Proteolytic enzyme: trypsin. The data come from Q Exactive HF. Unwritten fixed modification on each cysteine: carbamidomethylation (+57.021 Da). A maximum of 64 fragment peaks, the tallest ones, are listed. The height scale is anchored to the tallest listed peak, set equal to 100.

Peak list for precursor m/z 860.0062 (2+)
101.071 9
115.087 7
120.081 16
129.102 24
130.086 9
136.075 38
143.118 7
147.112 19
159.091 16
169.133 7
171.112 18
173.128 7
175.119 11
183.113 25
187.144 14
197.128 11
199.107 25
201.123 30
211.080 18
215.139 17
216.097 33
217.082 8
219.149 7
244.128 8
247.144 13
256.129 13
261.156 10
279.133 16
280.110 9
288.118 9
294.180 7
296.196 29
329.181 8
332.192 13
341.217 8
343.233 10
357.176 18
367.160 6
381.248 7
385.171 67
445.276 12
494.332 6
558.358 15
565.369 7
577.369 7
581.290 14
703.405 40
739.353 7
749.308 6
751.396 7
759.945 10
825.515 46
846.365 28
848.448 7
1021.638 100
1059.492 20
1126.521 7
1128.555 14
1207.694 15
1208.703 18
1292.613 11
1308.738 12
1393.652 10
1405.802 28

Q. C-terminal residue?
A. Lysine (K).

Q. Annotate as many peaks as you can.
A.
1021.638: y10
385.171: internal-PTGE
825.515: y8
703.405: y14^2
201.123: b2
296.196: b3-H2O
1405.802: y14
183.113: b2-H2O
129.102: y1-H2O
147.112: y1
1208.703: y12 isotope
1207.694: y12
558.358: y5
581.290: internal-PTGEPV
256.129: internal-PTG
332.192: y3
1308.738: y13
445.276: y4
759.945: y15^2
261.156: y2
288.118: internal-TGE
130.086: y1-NH3
244.128: y2-NH3
565.369: internal-PAVLLA
294.180: internal-PVP
173.128: a2
577.369: internal-PVPAVL
381.248: internal-PAVL
494.332: internal-PAVLL

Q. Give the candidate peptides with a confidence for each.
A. VTLPTGEPVPAVLLANK (99%)

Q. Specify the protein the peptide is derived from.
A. Ras-related protein Rab (LOC116290082, A0A6P8HJR0, Actinia tenebrosa), residues 114 to 130.

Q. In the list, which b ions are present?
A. b2.

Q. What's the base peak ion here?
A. That peak, m/z 1021.638, is y10: the last 10 residues (PVPAVLLANK), charge 1+.